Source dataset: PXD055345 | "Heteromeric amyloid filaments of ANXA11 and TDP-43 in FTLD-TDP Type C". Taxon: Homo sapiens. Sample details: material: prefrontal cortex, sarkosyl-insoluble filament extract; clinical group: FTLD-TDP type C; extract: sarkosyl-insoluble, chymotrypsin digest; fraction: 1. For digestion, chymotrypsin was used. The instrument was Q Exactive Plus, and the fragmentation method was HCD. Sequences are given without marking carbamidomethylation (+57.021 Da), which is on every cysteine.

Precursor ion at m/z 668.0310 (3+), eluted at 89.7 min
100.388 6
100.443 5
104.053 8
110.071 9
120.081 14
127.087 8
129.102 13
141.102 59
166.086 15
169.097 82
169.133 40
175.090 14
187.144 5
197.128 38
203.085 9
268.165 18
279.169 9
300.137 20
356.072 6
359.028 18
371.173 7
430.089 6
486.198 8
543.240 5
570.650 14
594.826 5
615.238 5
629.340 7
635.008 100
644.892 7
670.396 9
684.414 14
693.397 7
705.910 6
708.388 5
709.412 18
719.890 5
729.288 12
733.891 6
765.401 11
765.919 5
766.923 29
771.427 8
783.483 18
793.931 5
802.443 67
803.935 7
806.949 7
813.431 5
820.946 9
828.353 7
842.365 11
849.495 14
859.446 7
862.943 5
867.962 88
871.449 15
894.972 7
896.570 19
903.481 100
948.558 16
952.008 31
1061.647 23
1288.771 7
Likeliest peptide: VPAMADENIIVRKQGTIF
How sure: firm
Modified residues: none | Molecular formula: C89H148N24O26S | Mass error: -0.3 ppm | Matched intensity: 75% | Bond coverage: 14 of 17 | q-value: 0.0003 | Source protein: Methylcrotonoyl-CoA carboxylase beta chain, mitochondrial (MCCC2, Q9HCC0) | Position in protein: 223-240 | Observed mass: 2001.071 Da
What each peak is: y1 +F (166.086), y2 +I (279.169), y6 (693.397), y7 +R (849.495), y8 +V (948.558), y9 +I (1061.647), y11 +NI (1288.771), y11 2+ (644.892), y12 2+ +E (709.412), y13 2+ +D (766.923), y14 2+ +A (802.443), y15 2+ +M (867.962), y16 2+ +A (903.481), y17 2+ +P (952.008), y17 3+ (635.008), b2 +VP (197.128), b3 +A (268.165), b8 (828.353), y14-NH3 2+ (793.931), y15-NH3 2+ (859.446), y16-NH3 2+ (894.972), a2 (169.133), int. PA-CO (141.102), int. PA (169.097), int. AM-CO (175.090), int. AM (203.085), int. PAM (300.137), int. PAMA (371.173), int. PAMAD (486.198), imm. M (104.053), imm. F (120.081)